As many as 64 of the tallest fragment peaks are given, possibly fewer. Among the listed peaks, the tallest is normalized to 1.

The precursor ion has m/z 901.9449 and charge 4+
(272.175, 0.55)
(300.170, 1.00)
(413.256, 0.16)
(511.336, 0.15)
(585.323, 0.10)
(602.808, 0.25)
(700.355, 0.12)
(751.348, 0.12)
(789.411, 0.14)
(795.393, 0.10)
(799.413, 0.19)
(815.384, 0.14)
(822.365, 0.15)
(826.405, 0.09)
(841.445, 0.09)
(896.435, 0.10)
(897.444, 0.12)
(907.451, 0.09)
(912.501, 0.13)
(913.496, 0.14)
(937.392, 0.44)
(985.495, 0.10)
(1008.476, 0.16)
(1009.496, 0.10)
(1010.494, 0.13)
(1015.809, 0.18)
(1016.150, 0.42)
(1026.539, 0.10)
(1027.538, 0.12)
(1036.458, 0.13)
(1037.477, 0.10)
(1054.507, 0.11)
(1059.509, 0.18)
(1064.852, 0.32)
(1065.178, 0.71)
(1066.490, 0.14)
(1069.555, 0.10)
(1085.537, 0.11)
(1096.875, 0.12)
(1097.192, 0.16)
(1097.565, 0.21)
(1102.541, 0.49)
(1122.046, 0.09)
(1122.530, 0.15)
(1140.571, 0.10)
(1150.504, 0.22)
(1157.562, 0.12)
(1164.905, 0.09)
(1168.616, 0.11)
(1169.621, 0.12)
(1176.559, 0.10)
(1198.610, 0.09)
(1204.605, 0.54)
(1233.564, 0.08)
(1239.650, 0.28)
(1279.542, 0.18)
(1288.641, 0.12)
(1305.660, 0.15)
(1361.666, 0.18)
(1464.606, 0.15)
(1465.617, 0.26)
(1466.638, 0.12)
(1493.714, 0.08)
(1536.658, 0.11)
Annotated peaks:
- y(4), 511.336
- y(7), 841.445
- y(9), 1069.555
- y(10), 1198.610
- y(11), 1361.666
- y(13)^2, 815.384
- y(25)^3, 1015.809
- y(26)^3, 1064.852
- y(27)^3, 1102.541
- b(2), 300.170
- b(3), 413.256
- b(18)^2, 1122.530
- y(19)-NH3^2, 1140.571
- a(2), 272.175
- precursor-H2O^4, 897.444
- y(25)^3 M+1, 1016.150
- y(26)^3 M+1, 1065.178
Best match: LWLFGYDEQRQPLTVEHMYEDISQDHVKK - fairly confident, 90%
Molecular formula: C163H242N42O49S | Theoretical neutral mass: 3603.7457 Da | Error: +1.3 ppm | Matched intensity: 41% | Backbone bonds with an ion: 9 of 28 | Organism: Homo sapiens | Precursor neutral mass: 3603.750 Da | Residues the ladder does not order: L1-W2, G5-E16, H17-M18, D21-I22, S23-D25, H26-K29
Looks chimeric with: LKEVDDVLGGAAAWENVDSTAESCPK (3+, m/z 902.10): b(5) 585.323, b(7) 799.413, y(8) 822.365, b(8) 912.501, y(9) 937.392, b(10) 1026.539, y(10) 1036.458, y(11) 1150.504, b(12) 1168.616, b(13) 1239.650, y(12) 1279.542, y(13) 1465.617, y(14) 1536.658

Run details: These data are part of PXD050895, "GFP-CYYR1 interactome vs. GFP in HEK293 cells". Organism(s): Homo sapiens. Sample details: strain: HEK293; material: cell lysate; extract: GFP-Trap affinity pull-down. The protease here was trypsin. MS/MS on Q Exactive HF-X, fragmentation by HCD.